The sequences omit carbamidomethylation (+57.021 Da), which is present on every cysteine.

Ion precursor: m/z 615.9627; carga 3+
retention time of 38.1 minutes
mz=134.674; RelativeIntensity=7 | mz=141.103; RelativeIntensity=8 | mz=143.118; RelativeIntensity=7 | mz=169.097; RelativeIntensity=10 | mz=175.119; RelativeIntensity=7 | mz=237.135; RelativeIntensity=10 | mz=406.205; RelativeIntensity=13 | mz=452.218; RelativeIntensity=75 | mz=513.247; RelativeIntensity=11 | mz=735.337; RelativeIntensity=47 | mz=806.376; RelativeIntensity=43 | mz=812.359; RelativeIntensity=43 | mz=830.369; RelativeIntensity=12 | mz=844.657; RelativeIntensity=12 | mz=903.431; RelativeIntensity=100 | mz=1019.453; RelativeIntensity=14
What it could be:
#1 HVFETESLPASNQSSGR, very strong, 99%
Modified residues: none; Chemical formula: C77H120N24O29; Monoisotopic mass: 1844.8653 Da; Organism: Mus musculus; Observed mass: 1844.866 Da; Stretches of unproven order: H1-V2, F3-E4, T5-S7, S11-Q13, S14-G16
Labelled peaks: internal PA-CO at 141.103, internal PA at 169.097, y1 at 175.119, b2 at 237.135, y4 at 406.205, y9++ at 452.218, b4 at 513.247, y7 at 735.337, y8 at 806.376, b7-H2O at 812.359, b7 at 830.369, y9 at 903.431

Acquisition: The analysed material came from Mus musculus. Experimental condition: material: soleus muscle fiber sarcoplasm, laser-microdissected; extract: tryptic digest. Proteins were proteolysed with trypsin. What were the spectra measured on? Q Exactive.